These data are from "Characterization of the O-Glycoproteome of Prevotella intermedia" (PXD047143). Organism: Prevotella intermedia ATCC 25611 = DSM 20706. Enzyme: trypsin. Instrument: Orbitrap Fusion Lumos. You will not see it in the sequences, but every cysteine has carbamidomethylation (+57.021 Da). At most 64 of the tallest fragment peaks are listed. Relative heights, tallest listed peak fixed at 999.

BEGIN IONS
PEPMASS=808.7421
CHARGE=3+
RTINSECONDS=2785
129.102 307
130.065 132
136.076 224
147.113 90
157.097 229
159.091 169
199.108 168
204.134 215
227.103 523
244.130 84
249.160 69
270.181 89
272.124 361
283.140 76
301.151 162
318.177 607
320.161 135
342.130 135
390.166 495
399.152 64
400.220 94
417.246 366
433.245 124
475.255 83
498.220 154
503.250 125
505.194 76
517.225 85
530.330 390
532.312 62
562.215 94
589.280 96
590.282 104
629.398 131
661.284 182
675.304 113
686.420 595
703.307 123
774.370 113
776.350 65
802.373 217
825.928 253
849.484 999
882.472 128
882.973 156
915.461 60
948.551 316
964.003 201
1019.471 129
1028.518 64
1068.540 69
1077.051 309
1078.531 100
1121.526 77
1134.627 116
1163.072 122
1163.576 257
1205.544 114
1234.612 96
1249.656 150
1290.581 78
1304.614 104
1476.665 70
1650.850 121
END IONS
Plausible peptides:
1. VGDPEYISGEKDWVYGVLVNGK (confidence 99%)
Modified residues: none | Chemical formula: C111H166N26O35 | Backbone bonds with an ion: 18 of 21 | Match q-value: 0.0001 | Order not fixed by the main ion series: S8-K11
Annotation: a2 = 129.102, Imm-Y = 136.076, y1 = 147.113, b2 = 157.097, Imm-W = 159.091, int(PE-CO) = 199.108, y2 = 204.134, int(PE) = 227.103, a3 = 244.130, int(GVL) = 270.181, b3 = 272.124, y3-NH3 = 301.151, y3 = 318.177, int(VYG) = 320.161, int(DPE) = 342.130, int(PEY) = 390.166, int(GDPE) = 399.152, y4-NH3 = 400.220, y4 = 417.246, int(YGVL) = 433.245, b5 = 498.220, int(PEYI) = 503.250, int(DPEY) = 505.194, y5 = 530.330, int(PEYIS) = 590.282, y6 = 629.398, b6 = 661.284, y7 = 686.420, b7 = 774.370, y15 2+ = 825.928, y8 = 849.484, y16 2+ = 882.472, y16 2+ iso1 = 882.973, y9 = 948.551, y17 2+ = 964.003, y18 2+ = 1028.518, y19-NH3 2+ = 1068.540, y19 2+ = 1077.051, y10 = 1134.627, y21 2+ = 1163.072, y21 2+ iso1 = 1163.576, y11 = 1249.656, b12 = 1290.581, b13 = 1476.665, y15 = 1650.850